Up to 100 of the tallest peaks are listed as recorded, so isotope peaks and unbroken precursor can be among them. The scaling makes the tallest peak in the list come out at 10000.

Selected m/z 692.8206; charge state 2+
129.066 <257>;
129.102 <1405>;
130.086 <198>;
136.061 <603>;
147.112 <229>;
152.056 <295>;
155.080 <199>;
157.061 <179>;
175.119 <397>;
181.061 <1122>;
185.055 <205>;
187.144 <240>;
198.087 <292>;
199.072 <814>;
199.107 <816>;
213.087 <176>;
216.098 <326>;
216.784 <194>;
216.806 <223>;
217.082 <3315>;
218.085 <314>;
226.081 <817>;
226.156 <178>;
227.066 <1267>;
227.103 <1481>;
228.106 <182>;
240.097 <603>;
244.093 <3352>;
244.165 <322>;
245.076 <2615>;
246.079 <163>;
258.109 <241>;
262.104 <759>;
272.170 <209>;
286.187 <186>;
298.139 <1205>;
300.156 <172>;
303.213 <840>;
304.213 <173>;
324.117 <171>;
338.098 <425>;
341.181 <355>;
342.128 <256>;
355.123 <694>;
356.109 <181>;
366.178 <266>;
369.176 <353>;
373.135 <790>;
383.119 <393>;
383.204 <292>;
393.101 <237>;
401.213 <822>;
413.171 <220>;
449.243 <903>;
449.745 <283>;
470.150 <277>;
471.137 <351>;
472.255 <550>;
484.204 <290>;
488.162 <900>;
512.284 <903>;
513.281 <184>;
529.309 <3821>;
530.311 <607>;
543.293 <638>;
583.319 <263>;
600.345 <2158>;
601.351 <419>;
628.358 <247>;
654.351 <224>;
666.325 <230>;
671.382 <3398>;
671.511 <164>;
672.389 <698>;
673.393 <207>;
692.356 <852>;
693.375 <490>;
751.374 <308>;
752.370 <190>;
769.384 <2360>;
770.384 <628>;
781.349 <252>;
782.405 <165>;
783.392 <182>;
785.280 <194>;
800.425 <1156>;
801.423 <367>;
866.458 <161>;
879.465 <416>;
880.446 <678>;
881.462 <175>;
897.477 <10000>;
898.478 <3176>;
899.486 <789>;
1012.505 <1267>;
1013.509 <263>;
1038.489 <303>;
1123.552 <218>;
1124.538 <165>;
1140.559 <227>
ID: DEQDPEAAPERK
Confidence in the match: secure, 99%
Not ruled out: none in contention
Calculated monoisotopic mass: 1383.6266 Da | Explained intensity: 75% | Backbone bonds with an ion: 9 of 11 | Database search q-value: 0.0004 | Observed mass: 1383.627 Da | Stretches of unproven order: D1-E2, P9-E10
Peaks accounted for: y1-H2O 129.102, y1-NH3 130.086, y1 147.112, int(PE-CO) 199.107, int(DP) 213.087, int(QD-CO) 216.098, a2 217.082, a2 M+1 218.085, b2-H2O 227.066, int(PE) 227.103, int(PE) M+1 228.106, int(EQ-H2O) 240.097, int(QD) 244.093, b2 245.076, b2 M+1 246.079, int(EQ) 258.109, y2-NH3 286.187, int(PEA) 298.139, y2 303.213, y2 M+1 304.213, int(DPE-H2O) 324.117, int(DPE) 342.128, b3-H2O 355.123, b3-NH3 356.109, int(PEAA) 369.176, b3 373.135, int(PER) 383.204, y8 2+ 449.243, y8 2+ M+1 449.745, b4-H2O 470.150, b4-NH3 471.137, b4 488.162, y4-NH3 512.284, y4 529.309, y4 M+1 530.311, y5-NH3 583.319, y5 600.345, y5 M+1 601.351, y6-NH3 654.351, y6 671.382, y6 M+1 672.389, y6 M+2 673.393, y7-NH3 783.392, y7 800.425, y7 M+1 801.423, y8-H2O 879.465, y8-NH3 880.446, y8 897.477, y8 M+1 898.478, y8 M+2 899.486, y9 1012.505, y9 M+1 1013.509, y10 1140.559

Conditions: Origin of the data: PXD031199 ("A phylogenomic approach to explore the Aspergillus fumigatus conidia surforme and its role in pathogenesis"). The sample: material: conidial surface peptides (trypsin shaving); medium: potato dextrose agar. The digestion used trypsin. The instrument in this experiment was Q Exactive HF.